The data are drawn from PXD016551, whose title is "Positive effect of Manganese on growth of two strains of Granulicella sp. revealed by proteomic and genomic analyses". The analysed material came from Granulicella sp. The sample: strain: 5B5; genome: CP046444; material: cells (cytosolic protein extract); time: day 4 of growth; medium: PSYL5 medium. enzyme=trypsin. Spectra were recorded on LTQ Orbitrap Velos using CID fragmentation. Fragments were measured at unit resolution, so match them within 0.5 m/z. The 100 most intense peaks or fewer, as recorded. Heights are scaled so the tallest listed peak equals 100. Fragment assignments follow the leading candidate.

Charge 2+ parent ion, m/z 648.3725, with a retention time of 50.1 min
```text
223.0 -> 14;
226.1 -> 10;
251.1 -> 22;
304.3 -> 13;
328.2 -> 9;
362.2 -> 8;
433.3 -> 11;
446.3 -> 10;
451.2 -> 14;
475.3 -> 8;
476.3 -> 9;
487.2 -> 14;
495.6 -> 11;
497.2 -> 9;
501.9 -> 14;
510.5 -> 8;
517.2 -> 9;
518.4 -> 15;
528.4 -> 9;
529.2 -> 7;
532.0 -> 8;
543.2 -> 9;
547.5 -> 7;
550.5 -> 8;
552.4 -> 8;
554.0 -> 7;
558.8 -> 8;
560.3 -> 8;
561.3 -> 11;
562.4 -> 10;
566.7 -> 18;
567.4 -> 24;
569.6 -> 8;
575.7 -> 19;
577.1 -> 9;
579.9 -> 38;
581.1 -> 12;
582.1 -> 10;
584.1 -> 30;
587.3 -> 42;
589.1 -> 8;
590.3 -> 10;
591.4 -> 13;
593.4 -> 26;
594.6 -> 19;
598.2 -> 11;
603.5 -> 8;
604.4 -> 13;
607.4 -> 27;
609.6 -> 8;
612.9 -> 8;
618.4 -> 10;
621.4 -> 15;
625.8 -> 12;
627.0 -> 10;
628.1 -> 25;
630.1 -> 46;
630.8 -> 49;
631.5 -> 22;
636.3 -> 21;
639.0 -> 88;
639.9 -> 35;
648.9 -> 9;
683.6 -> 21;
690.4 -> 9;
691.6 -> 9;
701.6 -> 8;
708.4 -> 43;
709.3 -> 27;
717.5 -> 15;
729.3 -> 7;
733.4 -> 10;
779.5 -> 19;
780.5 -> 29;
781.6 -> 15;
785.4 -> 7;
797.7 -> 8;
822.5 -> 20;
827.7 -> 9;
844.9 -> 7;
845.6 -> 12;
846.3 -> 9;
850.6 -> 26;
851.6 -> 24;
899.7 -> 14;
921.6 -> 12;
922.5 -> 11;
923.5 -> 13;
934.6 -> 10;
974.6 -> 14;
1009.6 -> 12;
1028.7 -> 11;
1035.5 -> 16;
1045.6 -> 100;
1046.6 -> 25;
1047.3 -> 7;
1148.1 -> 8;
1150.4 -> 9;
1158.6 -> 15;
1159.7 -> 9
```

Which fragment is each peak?
mz,ion
362.2,y3
475.3,y4
604.4,y5
717.5,y6
845.6,y7
974.6,y8
1045.6,y9
1158.6,y10
579.9,y10++
251.1,b2
451.2,b4
934.6,b8
1035.5,b9
587.3,y5-NH3
304.3,b3-H2O
433.3,b4-H2O
561.3,b5-H2O
223.0,a2
639.0,p-H2O++
1046.6,y9 isotope
1159.7,y10 isotope

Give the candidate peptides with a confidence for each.
HLAEKLELTNK
Assignment confidence: 0.99
Next best: none close